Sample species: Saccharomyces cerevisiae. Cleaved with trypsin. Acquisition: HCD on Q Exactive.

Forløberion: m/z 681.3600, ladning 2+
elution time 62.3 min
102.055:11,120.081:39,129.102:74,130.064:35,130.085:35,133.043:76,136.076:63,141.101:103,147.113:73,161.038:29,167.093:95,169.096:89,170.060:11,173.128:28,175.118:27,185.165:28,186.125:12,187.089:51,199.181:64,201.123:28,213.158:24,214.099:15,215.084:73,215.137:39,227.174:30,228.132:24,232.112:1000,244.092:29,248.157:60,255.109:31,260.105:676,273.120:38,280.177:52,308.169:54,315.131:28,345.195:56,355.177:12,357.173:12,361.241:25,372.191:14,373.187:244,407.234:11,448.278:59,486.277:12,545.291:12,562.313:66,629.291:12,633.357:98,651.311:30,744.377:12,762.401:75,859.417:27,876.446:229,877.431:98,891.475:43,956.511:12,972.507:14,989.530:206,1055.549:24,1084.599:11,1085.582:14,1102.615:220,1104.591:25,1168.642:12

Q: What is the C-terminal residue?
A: K = lysine.

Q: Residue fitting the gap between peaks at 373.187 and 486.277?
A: Gap 113.090: leucine or isoleucine (L/I), residue mass 113.084.

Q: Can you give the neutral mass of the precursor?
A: By the relation M = (m/z − 1.00728) × 2, M is 1360.705 Da.

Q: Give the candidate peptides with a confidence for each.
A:
1. C[Carbamidomethyl]VIINEANSLTK (near certain, 99%)

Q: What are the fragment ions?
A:
147.113,y1
248.157,y2
361.241,y3
448.278,y4
562.313,y5
633.357,y6
762.401,y7
876.446,y8
989.530,y9
1102.615,y10
260.105,b2
373.187,b3
486.277,b4
129.102,y1-H2O
130.085,y1-NH3
545.291,y5-NH3
744.377,y7-H2O
859.417,y8-NH3
972.507,y9-NH3
1084.599,y10-H2O
1085.582,y10-NH3
355.177,b3-H2O
133.043,a1
232.112,a2
345.195,a3
173.128,internal SL-CO
199.181,internal II-CO
201.123,internal SL
215.137,internal LT
227.174,internal II
244.092,internal NE
255.109,internal ANS-H2O
273.120,internal ANS
315.131,internal NEA
102.055,E immonium

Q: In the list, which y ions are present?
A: y1, y2, y3, y4, y5, y6, y7, y8, y9 and y10.

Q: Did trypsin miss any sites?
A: None.